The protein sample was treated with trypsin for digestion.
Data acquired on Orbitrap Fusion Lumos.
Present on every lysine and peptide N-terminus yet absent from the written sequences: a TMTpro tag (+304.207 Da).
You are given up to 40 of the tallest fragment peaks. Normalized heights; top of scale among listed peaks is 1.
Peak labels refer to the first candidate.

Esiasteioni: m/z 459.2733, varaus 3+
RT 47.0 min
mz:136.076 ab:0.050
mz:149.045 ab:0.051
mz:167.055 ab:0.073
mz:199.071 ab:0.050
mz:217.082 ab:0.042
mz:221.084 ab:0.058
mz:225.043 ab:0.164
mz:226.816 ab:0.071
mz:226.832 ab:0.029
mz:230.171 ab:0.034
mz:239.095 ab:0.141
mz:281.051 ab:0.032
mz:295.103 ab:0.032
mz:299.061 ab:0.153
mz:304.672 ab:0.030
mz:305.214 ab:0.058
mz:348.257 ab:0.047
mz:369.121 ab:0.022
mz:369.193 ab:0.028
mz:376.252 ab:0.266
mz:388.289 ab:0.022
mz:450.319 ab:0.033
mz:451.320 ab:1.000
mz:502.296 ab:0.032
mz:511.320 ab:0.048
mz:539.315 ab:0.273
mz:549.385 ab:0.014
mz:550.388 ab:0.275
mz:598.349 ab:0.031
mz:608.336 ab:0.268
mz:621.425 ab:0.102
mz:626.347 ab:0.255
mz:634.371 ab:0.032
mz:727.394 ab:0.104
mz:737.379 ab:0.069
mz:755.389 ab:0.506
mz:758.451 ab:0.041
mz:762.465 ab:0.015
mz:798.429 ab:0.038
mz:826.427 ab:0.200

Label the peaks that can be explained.
451.320 y1; 550.388 y2; 621.425 y3; 376.252 b1; 539.315 b2; 626.347 b3; 755.389 b4; 826.427 b5; 608.336 b3-H2O; 737.379 b4-H2O; 348.257 a1; 511.320 a2; 598.349 a3; 727.394 a4; 798.429 a5; 199.071 internal SE-H2O; 217.082 internal SE; 136.076 imm Y; 305.214 intact tag

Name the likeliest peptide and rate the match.
AYSEAVK - firm, 99%

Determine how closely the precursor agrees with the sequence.
Taking 459.2741 as the calculated m/z, the error equals -1.7 ppm.